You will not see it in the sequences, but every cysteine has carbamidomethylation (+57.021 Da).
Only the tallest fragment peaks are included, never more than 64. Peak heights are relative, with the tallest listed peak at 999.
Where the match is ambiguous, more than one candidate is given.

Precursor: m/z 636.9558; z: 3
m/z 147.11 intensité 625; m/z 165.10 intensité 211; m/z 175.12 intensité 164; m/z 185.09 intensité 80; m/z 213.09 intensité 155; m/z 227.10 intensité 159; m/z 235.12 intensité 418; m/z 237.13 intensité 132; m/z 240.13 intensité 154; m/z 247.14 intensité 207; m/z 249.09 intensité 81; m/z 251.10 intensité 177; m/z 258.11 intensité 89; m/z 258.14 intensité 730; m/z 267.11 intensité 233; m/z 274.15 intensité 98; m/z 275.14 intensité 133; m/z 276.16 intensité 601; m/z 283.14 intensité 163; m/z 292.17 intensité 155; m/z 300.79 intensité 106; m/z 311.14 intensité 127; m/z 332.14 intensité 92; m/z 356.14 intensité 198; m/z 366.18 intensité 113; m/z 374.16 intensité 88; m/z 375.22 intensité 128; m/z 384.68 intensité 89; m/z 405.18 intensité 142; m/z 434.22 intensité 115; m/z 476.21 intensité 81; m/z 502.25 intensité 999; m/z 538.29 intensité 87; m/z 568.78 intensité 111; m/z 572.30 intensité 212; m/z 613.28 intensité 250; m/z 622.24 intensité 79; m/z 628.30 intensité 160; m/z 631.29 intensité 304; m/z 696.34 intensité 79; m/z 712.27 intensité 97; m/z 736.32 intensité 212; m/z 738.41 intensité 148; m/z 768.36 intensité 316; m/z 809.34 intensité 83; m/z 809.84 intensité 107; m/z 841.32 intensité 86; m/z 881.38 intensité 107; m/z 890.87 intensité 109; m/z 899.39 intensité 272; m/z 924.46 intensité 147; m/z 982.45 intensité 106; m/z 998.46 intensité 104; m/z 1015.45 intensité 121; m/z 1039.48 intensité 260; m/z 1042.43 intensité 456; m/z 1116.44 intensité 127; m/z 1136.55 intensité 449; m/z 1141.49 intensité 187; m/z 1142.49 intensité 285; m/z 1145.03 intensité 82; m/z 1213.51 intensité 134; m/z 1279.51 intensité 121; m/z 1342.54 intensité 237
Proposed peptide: KYFQEACDVHEPEEK [0.99]
Modifications: only the fixed ones
Theoretical neutral mass: 1907.8360 Da
Explained intensity: 60%
Protein match: IQ motif containing GTPase activating protein 2 (Iqgap2, A0A8I6AM38)
Protein positions: 1177-1191
Organism: Rattus norvegicus
Precursor neutral mass: 1907.846 Da
Fragment matches:
502.25 y_4
258.14 y_2-H2O
147.11 y_1
276.16 y_2
1042.43 b_8
768.36 y_6
631.29 y_5
1142.49 y_9
613.28 y_5-H2O
1342.54 y_11
267.11 int HE
356.14 int EPE
1141.49 b_9
283.14 int YF-CO
227.10 int EP
292.17 b_2
405.18 int FQE
1213.51 y_10
275.14 b_2-NH3
237.13 int VH
311.14 int YF
434.22 y_7++
366.18 int VHE
890.87 y_14++
809.84 y_13++ M+1
982.45 y_8
274.15 b_2-H2O
384.68 y_6++
809.34 y_13++
476.21 int FQEA
696.34 b_5
Likely also present: HPDADSLYVEK (2+, m/z 637.31): b_2 235.12, y_3 375.22, y_4 538.29, y_6 738.41, b_8 899.39, b_9 998.46, y_10 1136.55

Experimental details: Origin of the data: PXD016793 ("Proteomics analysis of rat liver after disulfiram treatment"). Sample species: Rattus norvegicus. Experimental condition: strain: Sprague-Dawley; material: liver; treatment: disulfiram; dose: 100 mg/kg body weight; medium: standard diet; time: 12 weeks. Digestion enzyme: trypsin. Instrument: Q Exactive (fragmentation by HCD).